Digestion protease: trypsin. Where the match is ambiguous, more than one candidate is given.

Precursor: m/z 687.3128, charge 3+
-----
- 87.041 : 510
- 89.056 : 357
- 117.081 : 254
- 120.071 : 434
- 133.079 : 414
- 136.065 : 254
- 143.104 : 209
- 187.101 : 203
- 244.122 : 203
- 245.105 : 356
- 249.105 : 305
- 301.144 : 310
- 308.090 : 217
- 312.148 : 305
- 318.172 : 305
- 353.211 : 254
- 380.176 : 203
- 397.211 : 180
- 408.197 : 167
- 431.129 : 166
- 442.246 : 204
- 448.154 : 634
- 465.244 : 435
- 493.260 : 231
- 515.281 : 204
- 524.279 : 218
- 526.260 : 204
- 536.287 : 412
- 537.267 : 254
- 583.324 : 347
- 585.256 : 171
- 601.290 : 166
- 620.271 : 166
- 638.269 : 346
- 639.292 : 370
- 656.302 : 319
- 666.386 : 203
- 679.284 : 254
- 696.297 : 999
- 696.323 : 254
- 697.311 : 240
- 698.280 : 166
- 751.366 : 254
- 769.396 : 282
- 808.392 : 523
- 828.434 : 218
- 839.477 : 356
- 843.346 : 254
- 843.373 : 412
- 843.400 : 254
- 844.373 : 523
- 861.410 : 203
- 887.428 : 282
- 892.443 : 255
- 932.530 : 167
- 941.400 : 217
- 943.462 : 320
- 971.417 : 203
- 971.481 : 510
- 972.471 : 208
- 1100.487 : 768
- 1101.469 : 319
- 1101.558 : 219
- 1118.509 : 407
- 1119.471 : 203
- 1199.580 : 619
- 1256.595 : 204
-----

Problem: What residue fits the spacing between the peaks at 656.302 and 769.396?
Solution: A difference of 113.094 is observed; it matches leucine or isoleucine (L/I), residue mass 113.084.

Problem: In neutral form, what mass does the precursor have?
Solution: That works out to 2058.917 Da: (m/z − 1.00728) × 3.

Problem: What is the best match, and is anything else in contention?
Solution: EFLEHLGYEVFC[+57.0215]AFNGK
Est. probability: 99%

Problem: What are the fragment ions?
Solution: 1100.487 (b9-H2O), 1199.580 (b10-H2O), 808.392 (b7-H2O), 971.481 (b8-H2O), 465.244 (y4), 536.287 (y5), 843.373 (y7), 1118.509 (b9), 656.302 (b5), 318.172 (y3), 769.396 (b6), 892.443 (y15 2+), 679.284 (y6-NH3), 696.323 (y6), 751.366 (b6-H2O)

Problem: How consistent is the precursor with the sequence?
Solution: The theoretical value, m/z 687.3243, yields a relative error of -16.7 ppm.

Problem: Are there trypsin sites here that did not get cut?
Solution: No, none.